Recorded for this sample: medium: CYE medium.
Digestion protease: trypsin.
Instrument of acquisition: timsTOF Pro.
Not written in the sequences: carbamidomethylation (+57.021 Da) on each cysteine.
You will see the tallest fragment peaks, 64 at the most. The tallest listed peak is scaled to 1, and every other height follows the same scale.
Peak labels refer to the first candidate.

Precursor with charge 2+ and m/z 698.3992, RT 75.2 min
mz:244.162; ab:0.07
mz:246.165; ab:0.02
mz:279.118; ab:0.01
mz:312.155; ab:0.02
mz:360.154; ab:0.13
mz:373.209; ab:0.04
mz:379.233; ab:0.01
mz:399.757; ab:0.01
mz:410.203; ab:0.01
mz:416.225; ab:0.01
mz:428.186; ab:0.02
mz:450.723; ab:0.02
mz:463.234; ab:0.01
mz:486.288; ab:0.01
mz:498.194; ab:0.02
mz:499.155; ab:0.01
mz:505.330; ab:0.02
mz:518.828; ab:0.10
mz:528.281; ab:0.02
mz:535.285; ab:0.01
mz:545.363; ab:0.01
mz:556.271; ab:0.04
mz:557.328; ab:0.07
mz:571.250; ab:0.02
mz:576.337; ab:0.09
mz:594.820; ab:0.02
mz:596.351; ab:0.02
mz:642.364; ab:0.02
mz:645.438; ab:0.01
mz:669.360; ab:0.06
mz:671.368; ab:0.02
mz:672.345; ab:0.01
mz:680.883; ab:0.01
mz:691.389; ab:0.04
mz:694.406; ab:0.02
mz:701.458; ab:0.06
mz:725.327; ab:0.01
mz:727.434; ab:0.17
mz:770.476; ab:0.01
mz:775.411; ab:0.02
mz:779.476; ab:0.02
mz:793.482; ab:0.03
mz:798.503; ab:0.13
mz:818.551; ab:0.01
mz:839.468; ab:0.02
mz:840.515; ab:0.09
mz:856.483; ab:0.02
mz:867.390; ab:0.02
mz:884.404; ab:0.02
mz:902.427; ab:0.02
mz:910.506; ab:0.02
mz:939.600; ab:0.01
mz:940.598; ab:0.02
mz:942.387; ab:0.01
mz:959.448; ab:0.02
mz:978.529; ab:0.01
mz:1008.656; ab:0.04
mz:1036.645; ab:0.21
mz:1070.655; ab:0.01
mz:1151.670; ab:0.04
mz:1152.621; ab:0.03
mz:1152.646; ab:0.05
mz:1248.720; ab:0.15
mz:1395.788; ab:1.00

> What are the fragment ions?
y2 at 244.162; internal-DPV at 312.155; b3 at 360.154; y3 at 373.209; y4 at 486.288; y10++ at 518.828; a5 at 528.281; b5 at 556.271; y5 at 557.328; y11++ at 576.337; b6 at 669.360; y7 at 727.434; b8 at 839.468; y8 at 840.515; b9 at 910.506; y9 at 939.600; y10 at 1036.645; y11 at 1151.670; b11 at 1152.621; y12 at 1248.720; prec at 1395.788

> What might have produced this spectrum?
FPDPVIGIAIEPK
ID confidence: 99%
Alternative assignments: none in contention